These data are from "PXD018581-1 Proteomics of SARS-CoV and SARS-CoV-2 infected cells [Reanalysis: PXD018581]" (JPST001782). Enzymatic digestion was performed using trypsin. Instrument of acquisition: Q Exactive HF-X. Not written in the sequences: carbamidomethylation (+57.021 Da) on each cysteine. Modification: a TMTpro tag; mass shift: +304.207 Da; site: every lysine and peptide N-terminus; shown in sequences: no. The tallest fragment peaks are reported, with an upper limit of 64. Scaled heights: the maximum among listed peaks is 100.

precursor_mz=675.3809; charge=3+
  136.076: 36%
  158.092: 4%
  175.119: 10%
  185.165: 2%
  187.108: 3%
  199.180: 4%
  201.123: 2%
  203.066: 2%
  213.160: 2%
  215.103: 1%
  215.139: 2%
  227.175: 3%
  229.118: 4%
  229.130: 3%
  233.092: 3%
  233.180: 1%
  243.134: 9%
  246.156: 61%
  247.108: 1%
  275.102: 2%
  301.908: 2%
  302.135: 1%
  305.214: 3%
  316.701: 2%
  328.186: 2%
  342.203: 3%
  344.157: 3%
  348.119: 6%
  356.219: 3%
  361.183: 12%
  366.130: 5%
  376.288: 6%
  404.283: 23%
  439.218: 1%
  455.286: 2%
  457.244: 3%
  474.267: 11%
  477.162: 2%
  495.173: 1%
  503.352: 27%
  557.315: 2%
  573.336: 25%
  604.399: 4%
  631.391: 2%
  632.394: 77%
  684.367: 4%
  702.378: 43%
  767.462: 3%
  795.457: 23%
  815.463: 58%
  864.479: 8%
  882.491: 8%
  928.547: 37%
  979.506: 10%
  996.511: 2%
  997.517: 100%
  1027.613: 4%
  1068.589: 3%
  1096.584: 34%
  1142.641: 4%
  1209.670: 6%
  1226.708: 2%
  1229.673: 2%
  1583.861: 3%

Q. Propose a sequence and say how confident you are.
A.
#1 VVEYSDVILEVLDAR (99%)

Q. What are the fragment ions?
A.
Y immonium: 136.076
y1-NH3: 158.092
y1: 175.119
int(VI-CO): 185.165
int(DV-CO): 187.108
int(IL-CO): 199.180
int(VE-CO): 201.123
int(SD): 203.066
int(VI): 213.160
int(DV): 215.103
int(LE-CO): 215.139
int(IL): 227.175
int(VE): 229.118
y2-NH3: 229.130
int(LE): 243.134
y2: 246.156
int(SDV): 302.135
tag ion: 305.214
int(DVI): 328.186
int(LEV): 342.203
y3-NH3: 344.157
int(YSD-H2O): 348.119
int(ILE): 356.219
y3: 361.183
int(YSD): 366.130
a1: 376.288
b1: 404.283
int(VILE): 455.286
y4-NH3: 457.244
y4: 474.267
int(EYSD): 495.173
b2: 503.352
y5: 573.336
a3: 604.399
b3: 632.394
y6-H2O: 684.367
y6: 702.378
a4: 767.462
b4: 795.457
y7: 815.463
b5-H2O: 864.479
b5: 882.491
y8: 928.547
b6-H2O: 979.506
b6: 997.517
y9: 1027.613
a7: 1068.589
b7: 1096.584
y10: 1142.641
b8: 1209.670
y11: 1229.673

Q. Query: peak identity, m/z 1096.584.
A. The peak at m/z 1096.584 is the ion b7, which here means the first 7 residues (VVEYSDV), charge 1+.